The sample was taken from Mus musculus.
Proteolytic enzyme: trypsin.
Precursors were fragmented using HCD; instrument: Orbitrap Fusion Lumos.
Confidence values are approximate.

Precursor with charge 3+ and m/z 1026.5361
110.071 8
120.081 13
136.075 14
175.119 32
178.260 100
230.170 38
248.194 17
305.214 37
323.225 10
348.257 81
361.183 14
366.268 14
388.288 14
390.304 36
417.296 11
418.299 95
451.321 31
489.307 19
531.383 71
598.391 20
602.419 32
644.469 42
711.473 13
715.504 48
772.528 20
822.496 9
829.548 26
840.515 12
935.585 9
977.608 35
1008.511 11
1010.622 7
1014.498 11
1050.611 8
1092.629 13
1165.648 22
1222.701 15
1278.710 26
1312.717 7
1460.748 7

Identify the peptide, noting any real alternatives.
(+304.21)-LLLAGYDDFNC(+57.02)NVWDALK(+304.21)ADR - confident, 99%

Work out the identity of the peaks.
120.08 Imm-F; 136.08 Imm-Y; 175.12 y(1); 305.21 whole tag; 361.18 y(3); 390.30 a(1); 418.30 b(1); 489.31 y(6)++; 531.38 b(2); 644.47 b(3); 715.50 b(4); 772.53 b(5); 935.59 b(6); 977.61 y(6); 1014.50 y(14)++; 1050.61 b(7); 1092.63 y(7); 1165.65 b(8); 1278.71 y(8); 1312.72 b(9)

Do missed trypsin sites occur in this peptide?
Number missed: 1, directly after K18.